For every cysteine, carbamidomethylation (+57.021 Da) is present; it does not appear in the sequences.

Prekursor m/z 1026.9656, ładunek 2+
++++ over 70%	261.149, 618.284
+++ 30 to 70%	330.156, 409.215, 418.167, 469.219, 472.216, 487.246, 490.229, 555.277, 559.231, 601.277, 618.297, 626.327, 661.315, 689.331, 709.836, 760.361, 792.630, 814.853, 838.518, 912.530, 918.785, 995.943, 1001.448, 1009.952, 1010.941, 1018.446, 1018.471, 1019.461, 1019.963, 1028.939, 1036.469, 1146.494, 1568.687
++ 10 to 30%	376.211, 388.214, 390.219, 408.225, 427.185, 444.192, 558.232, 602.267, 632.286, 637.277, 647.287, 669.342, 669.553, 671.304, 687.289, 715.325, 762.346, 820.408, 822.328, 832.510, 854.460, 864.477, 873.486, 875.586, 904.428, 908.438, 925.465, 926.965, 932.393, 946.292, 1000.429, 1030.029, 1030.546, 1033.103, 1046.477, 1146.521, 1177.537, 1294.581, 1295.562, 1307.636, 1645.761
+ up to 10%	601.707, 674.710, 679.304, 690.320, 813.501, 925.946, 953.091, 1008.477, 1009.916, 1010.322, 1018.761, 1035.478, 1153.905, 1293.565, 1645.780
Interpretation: LSASQMAAFQDAYNFFNK
Confidence: 0.90
Not ruled out: none close
Modified residues: none
Formula: C93H133N23O28S
Monoisotopic mass: 2051.9411 Da
Mass error: -11.9 ppm
Backbone bonds with an ion: 8 of 17
Order taken from the database: L1-Q5, D11-Y13, N14-F15, F16-K18
Peak annotations: {"408.23": "y3", "487.25": "b5", "601.28": "b6-NH3", "618.30": "b6", "647.29": "y10++", "669.34": "y5", "689.33": "b7", "709.84": "y12-NH3++", "760.36": "b8", "1001.45": "y8-NH3", "1018.47": "y8", "1035.48": "b10", "1146.52": "y9", "1293.57": "y10", "1645.76": "b15"}

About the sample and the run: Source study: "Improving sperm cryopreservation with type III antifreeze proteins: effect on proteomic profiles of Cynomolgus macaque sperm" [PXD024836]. Sample details: organism: Macaca fascicularis; material: sperm. For digestion, trypsin was used. Data acquired on timsTOF Pro.